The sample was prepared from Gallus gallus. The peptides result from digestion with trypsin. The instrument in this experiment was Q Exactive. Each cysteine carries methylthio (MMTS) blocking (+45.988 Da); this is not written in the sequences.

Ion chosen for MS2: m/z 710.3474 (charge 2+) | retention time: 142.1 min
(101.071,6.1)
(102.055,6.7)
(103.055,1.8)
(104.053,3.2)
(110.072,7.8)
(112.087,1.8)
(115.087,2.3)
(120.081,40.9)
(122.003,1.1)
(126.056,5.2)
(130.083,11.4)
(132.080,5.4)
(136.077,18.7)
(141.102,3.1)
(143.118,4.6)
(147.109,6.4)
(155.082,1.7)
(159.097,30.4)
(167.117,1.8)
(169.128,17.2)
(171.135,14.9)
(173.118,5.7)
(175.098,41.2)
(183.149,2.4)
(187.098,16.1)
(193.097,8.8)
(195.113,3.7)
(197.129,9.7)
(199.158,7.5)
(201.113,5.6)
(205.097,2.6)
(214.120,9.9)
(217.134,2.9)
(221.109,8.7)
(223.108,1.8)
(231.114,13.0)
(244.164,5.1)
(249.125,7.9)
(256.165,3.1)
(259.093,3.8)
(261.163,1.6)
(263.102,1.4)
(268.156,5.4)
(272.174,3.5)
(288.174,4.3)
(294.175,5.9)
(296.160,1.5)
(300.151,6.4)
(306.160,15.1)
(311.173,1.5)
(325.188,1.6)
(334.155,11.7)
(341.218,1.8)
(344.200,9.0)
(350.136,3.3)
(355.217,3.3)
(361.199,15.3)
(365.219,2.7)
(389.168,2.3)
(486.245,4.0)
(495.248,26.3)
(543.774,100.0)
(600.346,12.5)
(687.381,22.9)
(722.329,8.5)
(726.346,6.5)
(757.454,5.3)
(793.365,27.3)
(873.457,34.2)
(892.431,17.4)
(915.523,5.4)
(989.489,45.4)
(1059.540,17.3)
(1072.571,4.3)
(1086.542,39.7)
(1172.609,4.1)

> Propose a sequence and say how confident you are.
FWPPVATMEWR - 99%

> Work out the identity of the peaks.
543.774	y9 2+
989.489	y8
120.081	imm(F)
1086.542	y9
793.365	y6
495.248	y8 2+
892.431	y7
361.199	y2
306.160	a2
334.155	b2
197.129	internal-PV
722.329	y5
102.055	imm(E)
486.245	y8-H2O 2+
195.113	internal-PP
104.053	imm(M)
365.219	internal-PPVA
167.117	internal-PP-CO
112.087	imm(R-NH3)
Probably co-isolated: FTLWWSPTINR [z=2] - b2 249.125, y5 600.346, y6 687.381, y7 873.457, y8 1059.540